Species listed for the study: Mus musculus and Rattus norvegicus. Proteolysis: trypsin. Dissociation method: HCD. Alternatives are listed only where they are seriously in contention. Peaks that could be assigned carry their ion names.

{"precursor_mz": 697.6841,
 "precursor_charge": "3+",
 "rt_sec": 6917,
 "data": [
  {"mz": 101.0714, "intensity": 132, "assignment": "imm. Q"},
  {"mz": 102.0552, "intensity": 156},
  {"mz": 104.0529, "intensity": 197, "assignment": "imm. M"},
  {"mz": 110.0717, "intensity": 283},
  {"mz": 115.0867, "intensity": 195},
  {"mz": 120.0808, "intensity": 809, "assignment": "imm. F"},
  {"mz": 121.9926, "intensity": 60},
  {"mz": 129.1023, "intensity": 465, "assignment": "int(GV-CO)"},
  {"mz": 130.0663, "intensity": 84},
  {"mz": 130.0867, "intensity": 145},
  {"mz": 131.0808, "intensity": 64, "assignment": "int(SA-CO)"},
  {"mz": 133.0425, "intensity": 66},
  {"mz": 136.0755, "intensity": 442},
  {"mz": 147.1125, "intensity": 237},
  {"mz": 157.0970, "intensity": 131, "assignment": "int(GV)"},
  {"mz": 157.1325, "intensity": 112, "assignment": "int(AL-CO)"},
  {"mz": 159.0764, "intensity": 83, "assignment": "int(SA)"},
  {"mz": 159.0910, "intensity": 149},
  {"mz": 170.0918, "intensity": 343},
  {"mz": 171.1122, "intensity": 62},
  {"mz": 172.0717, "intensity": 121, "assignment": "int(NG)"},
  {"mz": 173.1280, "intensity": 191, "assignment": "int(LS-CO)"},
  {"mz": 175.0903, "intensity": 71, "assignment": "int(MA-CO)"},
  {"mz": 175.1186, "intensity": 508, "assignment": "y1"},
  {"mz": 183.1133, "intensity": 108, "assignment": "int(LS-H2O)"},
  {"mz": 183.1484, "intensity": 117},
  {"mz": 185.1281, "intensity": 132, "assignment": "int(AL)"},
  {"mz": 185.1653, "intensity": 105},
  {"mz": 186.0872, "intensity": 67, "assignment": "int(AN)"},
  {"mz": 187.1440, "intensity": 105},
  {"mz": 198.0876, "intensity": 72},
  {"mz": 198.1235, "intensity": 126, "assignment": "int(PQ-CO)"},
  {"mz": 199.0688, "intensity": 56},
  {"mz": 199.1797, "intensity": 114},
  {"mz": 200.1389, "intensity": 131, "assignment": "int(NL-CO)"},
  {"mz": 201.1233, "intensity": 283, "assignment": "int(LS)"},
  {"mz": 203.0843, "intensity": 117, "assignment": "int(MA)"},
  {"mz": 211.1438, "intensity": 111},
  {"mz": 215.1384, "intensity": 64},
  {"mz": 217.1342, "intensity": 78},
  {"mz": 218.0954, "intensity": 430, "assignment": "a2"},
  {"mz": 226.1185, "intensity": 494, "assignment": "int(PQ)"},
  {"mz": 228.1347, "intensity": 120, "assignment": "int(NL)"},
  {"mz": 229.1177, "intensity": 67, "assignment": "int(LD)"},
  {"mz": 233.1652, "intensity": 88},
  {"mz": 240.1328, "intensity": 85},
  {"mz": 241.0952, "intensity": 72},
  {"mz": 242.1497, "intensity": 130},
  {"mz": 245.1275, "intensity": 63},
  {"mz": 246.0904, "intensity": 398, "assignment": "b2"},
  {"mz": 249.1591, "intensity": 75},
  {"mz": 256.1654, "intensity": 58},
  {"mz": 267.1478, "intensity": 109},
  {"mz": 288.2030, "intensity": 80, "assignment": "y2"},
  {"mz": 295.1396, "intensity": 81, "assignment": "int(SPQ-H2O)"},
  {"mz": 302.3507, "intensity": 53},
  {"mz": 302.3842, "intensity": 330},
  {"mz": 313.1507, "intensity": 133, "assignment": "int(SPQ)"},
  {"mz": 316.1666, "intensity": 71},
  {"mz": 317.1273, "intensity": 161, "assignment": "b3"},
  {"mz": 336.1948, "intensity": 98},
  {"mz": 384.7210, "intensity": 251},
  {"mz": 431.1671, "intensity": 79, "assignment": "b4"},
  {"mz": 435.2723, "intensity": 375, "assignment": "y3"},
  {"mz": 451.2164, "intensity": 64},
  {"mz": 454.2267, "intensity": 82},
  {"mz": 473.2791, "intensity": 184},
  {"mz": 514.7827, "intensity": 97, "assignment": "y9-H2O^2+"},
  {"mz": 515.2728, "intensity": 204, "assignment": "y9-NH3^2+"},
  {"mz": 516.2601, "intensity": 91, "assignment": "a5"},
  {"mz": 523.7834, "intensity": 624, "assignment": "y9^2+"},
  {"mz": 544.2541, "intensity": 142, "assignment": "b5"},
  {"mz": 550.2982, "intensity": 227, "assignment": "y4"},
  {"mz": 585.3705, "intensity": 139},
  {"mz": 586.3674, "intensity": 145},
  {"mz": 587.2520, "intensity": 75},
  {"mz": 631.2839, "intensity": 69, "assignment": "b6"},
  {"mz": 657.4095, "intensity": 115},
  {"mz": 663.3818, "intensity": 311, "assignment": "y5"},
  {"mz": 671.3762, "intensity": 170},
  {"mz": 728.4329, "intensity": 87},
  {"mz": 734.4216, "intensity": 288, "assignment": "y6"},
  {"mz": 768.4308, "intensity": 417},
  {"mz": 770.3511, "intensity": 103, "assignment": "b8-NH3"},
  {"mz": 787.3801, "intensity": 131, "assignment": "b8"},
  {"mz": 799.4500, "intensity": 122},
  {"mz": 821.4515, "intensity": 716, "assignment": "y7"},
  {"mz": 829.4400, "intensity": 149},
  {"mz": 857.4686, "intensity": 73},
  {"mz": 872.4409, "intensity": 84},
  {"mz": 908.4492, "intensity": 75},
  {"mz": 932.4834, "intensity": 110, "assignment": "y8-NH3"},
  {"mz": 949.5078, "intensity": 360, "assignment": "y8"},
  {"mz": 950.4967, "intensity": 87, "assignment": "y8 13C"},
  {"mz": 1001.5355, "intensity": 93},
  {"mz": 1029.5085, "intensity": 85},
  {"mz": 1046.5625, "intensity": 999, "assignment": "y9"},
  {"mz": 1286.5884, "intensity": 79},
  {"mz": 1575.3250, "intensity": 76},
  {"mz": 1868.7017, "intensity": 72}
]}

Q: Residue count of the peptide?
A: The peptide is 20 residues long.

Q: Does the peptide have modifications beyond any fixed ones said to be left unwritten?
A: No, none.

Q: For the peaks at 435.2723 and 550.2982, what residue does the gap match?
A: A residue mass of 115.0269, that of aspartate (D), matches the observed gap of 115.0259.

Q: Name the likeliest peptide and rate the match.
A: NMANLSGVNGSPQSALDFIR
Posterior probability: 99%

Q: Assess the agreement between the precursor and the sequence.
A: The calculated m/z comes out at 697.6811, for an error of +4.3 ppm.

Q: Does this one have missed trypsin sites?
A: The peptide contains none.

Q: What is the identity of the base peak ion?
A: m/z 1046.5625 is assigned as y9, that is, the last 9 residues (PQSALDFIR), charge 1+.